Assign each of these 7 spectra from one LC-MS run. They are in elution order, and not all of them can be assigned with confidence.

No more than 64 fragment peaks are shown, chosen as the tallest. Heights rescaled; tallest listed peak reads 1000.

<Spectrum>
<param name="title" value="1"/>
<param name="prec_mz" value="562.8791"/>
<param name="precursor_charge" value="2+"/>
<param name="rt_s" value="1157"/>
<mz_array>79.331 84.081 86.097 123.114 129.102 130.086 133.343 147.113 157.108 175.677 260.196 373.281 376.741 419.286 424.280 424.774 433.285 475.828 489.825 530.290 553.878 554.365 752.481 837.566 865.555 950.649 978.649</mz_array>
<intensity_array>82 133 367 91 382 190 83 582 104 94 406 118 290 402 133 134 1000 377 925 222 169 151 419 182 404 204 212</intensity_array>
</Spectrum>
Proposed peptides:
1. RKKPLEIIK | probable
Monoisotopic mass: 1123.7441 Da
Precursor error: -0.4 ppm
Share of listed intensity explained: 86%
Bonds covered: 3 of 8
Labelled peaks:
immonium K-NH3: 84.08
immonium L/I: 86.10
y1-H2O: 129.10
y1-NH3: 130.09
y1: 147.11
y2: 260.20
y3: 373.28
b6²⁺: 376.74
b7-H2O²⁺: 424.28
b7-NH3²⁺: 424.77
b7²⁺: 433.29
y8-H2O²⁺: 475.83
b8²⁺: 489.83
precursor-H2O²⁺: 553.88
precursor-NH3²⁺: 554.37
b6: 752.48
a7: 837.57
b7: 865.56
y8-H2O: 950.65
b8: 978.65

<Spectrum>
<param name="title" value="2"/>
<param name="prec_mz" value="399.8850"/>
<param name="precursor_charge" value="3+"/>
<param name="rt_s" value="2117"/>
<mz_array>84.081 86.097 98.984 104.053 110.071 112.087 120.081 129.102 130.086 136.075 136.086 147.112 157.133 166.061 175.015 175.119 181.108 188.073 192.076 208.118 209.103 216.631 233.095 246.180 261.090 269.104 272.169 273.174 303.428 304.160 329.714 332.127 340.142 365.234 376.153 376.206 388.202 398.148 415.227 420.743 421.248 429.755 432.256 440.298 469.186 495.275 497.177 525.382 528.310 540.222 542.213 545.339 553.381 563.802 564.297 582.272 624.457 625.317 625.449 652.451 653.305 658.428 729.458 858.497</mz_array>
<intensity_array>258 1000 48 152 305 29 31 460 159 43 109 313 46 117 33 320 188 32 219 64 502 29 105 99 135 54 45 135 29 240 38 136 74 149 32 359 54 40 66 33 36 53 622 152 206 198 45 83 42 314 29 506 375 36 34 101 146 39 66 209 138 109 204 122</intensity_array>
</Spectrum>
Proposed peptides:
1. AHMEALLKER | confident
Monoisotopic mass: 1196.6336 Da
Precursor error: -0.3 ppm
Share of listed intensity explained: 68%
Bonds covered: 9 of 9
Labelled peaks:
immonium K-NH3: 84.08
immonium L/I: 86.10
immonium M: 104.05
immonium H: 110.07
immonium R-NH3: 112.09
y1: 175.12
a2: 181.11
y3-NH3²⁺: 208.12
b2: 209.10
y3²⁺: 216.63
int(ME-CO): 233.10
int(ME): 261.09
int(HM): 269.10
y4²⁺: 273.17
y2: 304.16
y5²⁺: 329.71
int(MEA): 332.13
b3: 340.14
y6²⁺: 365.23
y9³⁺: 376.21
int(HME): 398.15
y3-NH3: 415.23
y7²⁺: 429.76
y3: 432.26
b4: 469.19
y8²⁺: 495.28
y4-NH3: 528.31
b5: 540.22
y4: 545.34
y9²⁺: 563.80
b6: 653.31
y5: 658.43
y6: 729.46
y7: 858.50

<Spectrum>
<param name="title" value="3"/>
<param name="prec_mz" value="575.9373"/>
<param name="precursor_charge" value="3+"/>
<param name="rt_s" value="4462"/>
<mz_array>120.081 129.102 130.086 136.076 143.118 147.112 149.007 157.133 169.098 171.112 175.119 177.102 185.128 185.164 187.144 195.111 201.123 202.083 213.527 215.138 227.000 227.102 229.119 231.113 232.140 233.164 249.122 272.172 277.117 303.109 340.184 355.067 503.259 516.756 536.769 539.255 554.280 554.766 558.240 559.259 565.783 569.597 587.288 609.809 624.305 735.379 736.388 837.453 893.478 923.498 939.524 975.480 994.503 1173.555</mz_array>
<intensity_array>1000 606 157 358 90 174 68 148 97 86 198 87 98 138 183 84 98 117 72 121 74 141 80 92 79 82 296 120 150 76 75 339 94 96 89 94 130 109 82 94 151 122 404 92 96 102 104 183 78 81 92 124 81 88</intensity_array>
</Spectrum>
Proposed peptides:
1. EFFEPTEEDLKEGR | probable
Monoisotopic mass: 1724.7893 Da
Precursor error: +0.4 ppm
Share of listed intensity explained: 29%
Bonds covered: 5 of 13
Labelled peaks:
immonium F: 120.08
y1: 175.12
y2: 232.14
a2: 249.12
b2: 277.12
y10²⁺: 587.29
y8: 975.48
y10: 1173.56

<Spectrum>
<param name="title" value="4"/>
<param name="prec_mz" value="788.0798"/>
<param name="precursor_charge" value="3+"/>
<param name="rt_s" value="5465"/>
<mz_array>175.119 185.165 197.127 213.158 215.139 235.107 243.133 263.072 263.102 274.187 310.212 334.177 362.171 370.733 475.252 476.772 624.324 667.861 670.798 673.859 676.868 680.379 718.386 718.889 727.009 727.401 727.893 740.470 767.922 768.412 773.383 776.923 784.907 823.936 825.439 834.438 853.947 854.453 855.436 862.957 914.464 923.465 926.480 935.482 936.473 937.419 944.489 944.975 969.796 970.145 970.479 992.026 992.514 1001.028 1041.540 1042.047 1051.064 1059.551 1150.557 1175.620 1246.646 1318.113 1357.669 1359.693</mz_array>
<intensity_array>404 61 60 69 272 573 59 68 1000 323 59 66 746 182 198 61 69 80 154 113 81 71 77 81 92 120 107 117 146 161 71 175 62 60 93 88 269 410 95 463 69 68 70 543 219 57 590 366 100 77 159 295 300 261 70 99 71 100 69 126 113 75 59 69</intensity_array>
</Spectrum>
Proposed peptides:
1. DFVLYGDVTGETLPDGRPVRR | confident
Monoisotopic mass: 2361.2077 Da
Precursor error: +4.2 ppm
Share of listed intensity explained: 72%
Bonds covered: 11 of 20
Labelled peaks:
y1: 175.12
int(VL-CO): 185.17
int(PV): 197.13
int(VL): 213.16
int(TL): 215.14
a2: 235.11
b2: 263.10
a3: 334.18
b3: 362.17
y6²⁺: 370.73
b4: 475.25
y8²⁺: 476.77
y12-H2O²⁺: 667.86
y12²⁺: 676.87
y13-H2O²⁺: 718.39
y13-NH3²⁺: 718.89
y13²⁺: 727.40
y6: 740.47
y14-H2O²⁺: 767.92
y14-NH3²⁺: 768.41
y14²⁺: 776.92
y15-H2O²⁺: 825.44
y15²⁺: 834.44
y16-H2O²⁺: 853.95
y16-NH3²⁺: 854.45
y16²⁺: 862.96
y17-H2O²⁺: 935.48
y17²⁺: 944.49
y18-H2O²⁺: 992.03
y18-NH3²⁺: 992.51
y18²⁺: 1001.03
y19-H2O²⁺: 1041.54
y19-NH3²⁺: 1042.05

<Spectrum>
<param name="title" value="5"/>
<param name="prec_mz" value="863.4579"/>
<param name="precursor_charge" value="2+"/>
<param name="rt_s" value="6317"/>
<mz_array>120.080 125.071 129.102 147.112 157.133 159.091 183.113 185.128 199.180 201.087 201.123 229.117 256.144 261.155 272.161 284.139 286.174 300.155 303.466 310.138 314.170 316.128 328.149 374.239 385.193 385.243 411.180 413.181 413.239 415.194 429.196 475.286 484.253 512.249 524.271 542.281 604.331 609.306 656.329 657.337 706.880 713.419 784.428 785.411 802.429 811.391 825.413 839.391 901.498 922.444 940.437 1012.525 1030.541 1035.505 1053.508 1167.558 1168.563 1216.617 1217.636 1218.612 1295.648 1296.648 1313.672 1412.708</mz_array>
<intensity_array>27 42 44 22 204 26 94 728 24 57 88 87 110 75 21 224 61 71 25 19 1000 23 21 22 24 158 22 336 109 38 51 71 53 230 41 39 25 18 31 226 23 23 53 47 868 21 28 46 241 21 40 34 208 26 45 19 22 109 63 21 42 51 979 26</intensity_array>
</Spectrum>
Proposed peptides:
1. LAEVPWEVPTETINK | confident
Monoisotopic mass: 1724.8985 Da
Precursor error: +1.6 ppm
Share of listed intensity explained: 88%
Bonds covered: 12 of 14
Labelled peaks:
y1-H2O: 129.10
y1: 147.11
a2: 157.13
immonium W: 159.09
b2: 185.13
int(AE): 201.09
int(EV-CO): 201.12
int(EV): 229.12
int(PW-CO): 256.14
y2: 261.16
int(PW): 284.14
a3: 286.17
int(AEV): 300.16
int(PTE-H2O): 310.14
b3: 314.17
int(WE): 316.13
int(PTE): 328.15
y3: 374.24
a4: 385.24
int(PWE): 413.18
b4: 413.24
int(WEV): 415.19
int(PTET): 429.20
y4: 475.29
int(EVPW): 512.25
int(PTETI): 542.28
y5: 604.33
int(PWEVP): 609.31
y11²⁺: 657.34
y12²⁺: 706.88
y7: 802.43
b7: 825.41
y8: 901.50
y9-H2O: 1012.53
y9: 1030.54
y10: 1216.62
y11-NH3: 1296.65
y11: 1313.67

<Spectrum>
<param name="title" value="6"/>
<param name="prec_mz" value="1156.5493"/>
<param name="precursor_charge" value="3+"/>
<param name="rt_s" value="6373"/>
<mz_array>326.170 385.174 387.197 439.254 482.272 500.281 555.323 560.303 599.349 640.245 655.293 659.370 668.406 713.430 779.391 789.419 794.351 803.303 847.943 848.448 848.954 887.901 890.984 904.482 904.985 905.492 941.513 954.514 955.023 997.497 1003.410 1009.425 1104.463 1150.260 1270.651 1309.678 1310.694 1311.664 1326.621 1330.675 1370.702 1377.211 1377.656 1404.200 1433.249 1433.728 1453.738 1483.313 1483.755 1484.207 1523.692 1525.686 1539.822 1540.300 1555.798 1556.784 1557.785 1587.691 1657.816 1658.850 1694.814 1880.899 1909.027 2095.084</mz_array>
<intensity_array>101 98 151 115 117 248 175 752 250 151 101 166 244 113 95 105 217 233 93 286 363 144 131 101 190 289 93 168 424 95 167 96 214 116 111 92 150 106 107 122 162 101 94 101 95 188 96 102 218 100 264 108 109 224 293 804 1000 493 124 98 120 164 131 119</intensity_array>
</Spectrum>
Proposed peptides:
1. IKNQIAPGTEGGYTTYWPTGEVTSIYDAC(+57.02)M(+15.99)K | possible
Labelled peaks:
y5: 640.25
b6: 668.41
y14²⁺: 794.35
y6: 803.30
y8: 1003.41
y9: 1104.46
b13-H2O: 1311.66
y14-CH4SO: 1523.69
y14: 1587.69
b16: 1694.81
b17: 1880.90

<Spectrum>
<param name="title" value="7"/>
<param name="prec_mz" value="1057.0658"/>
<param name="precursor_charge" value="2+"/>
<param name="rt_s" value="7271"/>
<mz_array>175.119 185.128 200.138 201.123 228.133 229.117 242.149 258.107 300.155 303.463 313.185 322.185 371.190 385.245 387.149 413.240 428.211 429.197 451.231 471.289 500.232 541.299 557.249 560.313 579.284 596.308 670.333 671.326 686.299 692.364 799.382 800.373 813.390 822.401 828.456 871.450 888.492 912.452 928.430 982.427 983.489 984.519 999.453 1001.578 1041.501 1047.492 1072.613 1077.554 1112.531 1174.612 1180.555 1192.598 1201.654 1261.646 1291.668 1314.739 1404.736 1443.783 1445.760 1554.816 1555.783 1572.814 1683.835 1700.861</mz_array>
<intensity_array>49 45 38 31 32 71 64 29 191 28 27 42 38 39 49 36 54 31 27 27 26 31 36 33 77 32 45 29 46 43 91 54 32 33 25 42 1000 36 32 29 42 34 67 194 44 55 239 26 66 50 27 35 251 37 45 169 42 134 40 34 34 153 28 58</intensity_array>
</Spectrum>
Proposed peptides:
1. IDALQEELEAIPVIQEFR | confident
Monoisotopic mass: 2112.1103 Da
Precursor error: +3.2 ppm
Share of listed intensity explained: 78%
Bonds covered: 15 of 17
Labelled peaks:
y1: 175.12
int(AL): 185.13
a2: 201.12
b2: 229.12
int(LQ): 242.15
int(QE): 258.11
b3: 300.16
int(ALQ): 313.19
y2: 322.19
int(LQE): 371.19
a4: 385.25
int(QEE): 387.15
b4: 413.24
int(DALQ): 428.21
y3: 451.23
int(LQEE): 500.23
b5: 541.30
y4: 579.28
b6: 670.33
y5: 692.36
b7: 799.38
y7-NH3: 871.45
y7: 888.49
b8: 912.45
y8: 1001.58
b9: 1041.50
y9: 1072.61
b10: 1112.53
y10: 1201.65
y11: 1314.74
b13-NH3: 1404.74
y12: 1443.78
y13-H2O: 1554.82
y13-NH3: 1555.78
y13: 1572.81
y14-NH3: 1683.84
y14: 1700.86

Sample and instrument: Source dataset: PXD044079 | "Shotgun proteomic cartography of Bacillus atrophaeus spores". Sample species: Bacillus atrophaeus ATCC 9372. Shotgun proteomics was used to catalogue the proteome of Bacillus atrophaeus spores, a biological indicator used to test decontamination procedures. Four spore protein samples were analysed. Sample details: strain: ATCC 9372; material: spores; extract: SDS-PAGE single band, trypsin digest. Protein digestion was performed with trypsin. Measurements were performed with Q Exactive HF as the instrument.